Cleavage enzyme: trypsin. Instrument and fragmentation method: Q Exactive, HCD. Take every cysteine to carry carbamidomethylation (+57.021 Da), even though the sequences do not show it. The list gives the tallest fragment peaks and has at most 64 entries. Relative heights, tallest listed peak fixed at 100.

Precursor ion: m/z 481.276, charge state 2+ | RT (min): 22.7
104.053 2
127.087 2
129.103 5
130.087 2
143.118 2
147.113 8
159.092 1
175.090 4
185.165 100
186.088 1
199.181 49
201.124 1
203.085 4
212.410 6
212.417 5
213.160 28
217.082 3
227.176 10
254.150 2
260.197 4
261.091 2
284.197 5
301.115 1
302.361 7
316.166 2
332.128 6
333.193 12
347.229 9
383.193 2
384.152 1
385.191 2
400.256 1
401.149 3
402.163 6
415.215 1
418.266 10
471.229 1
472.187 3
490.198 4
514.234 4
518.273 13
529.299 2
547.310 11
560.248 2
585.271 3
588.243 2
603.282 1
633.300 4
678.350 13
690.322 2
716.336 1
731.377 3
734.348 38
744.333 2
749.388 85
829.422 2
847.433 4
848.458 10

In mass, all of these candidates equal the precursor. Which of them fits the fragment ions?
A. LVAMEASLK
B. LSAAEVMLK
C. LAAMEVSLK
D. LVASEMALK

Best fit: A
Count the b and y ions that match: 10 for A, 4 for B, 4 for C and 7 for D.

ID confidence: 99%
Fragment assignments:
- 104.053: imm M
- 129.103: y(1)-H2O
- 130.087: y(1)-NH3
- 147.113: y(1)
- 175.090: internal AM-CO
- 185.165: a(2)
- 201.124: y(4)-NH3²⁺
- 203.085: internal AM
- 213.160: b(2)
- 260.197: y(2)
- 261.091: internal ME
- 284.197: b(3)
- 332.128: internal AME
- 347.229: y(3)
- 400.256: y(4)-H2O
- 418.266: y(4)
- 529.299: y(5)-H2O
- 547.310: y(5)
- 678.350: y(6)
- 731.377: y(7)-H2O
- 749.388: y(7)
- 848.458: y(8)
Probably mixed in: LITDGQWK, 2+, precursor 480.76. Ions: b(2) 227.176, y(2) 333.193, y(4) 518.273, y(5) 633.300, y(6) 734.348, y(7) 847.433